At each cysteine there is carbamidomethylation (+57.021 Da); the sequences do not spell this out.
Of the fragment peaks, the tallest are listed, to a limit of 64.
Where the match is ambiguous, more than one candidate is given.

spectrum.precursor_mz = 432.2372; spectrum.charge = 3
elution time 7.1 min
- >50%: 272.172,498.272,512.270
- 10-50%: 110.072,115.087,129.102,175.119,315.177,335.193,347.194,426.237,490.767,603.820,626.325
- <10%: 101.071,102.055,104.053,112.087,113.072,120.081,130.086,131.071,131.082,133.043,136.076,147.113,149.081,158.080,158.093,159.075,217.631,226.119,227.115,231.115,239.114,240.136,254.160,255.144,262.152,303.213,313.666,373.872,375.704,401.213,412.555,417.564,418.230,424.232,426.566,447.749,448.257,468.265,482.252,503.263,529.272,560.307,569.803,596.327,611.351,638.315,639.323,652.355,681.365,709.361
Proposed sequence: ASRPTRPQEPR
Confidence: firm
Competing matches: none close
PTMs: none
Chemical formula: C53H91N21O17
Calculated monoisotopic mass: 1293.6902 Da
Error: -0.3 ppm
Share of listed intensity explained: 59%
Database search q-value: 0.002
Observed mass: 1293.690 Da
Order taken from the database: A1-S2, P4-R6
Annotation: y1 (175.119), y2 (272.172), y3 (401.213), y4 (529.272), y5 (626.325), y5++ (313.666), y8++ (490.767), b2 (159.075), b3 (315.177), b3++ (158.093), b6++ (335.193), b8++ (447.749), b9++ (512.270), y2-H2O (254.160), y2-NH3 (255.144), y8-NH3++ (482.252), y9-NH3++ (560.307), y10-NH3++ (603.820), b6-NH3 (652.355), b9-H2O++ (503.263), a2 (131.082), prec-H2O+++ (426.237), prec-NH3+++ (426.566), int PQ (226.119), int PTRPQE (709.361), immonium Q (101.071), immonium E (102.055), immonium R-NH3 (112.087)

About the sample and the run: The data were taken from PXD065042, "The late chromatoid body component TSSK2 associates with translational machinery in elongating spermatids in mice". The origin of the sample is Mus musculus. The proteins underwent trypsin digestion. The spectra come from Q Exactive HF, and fragmentation was by HCD.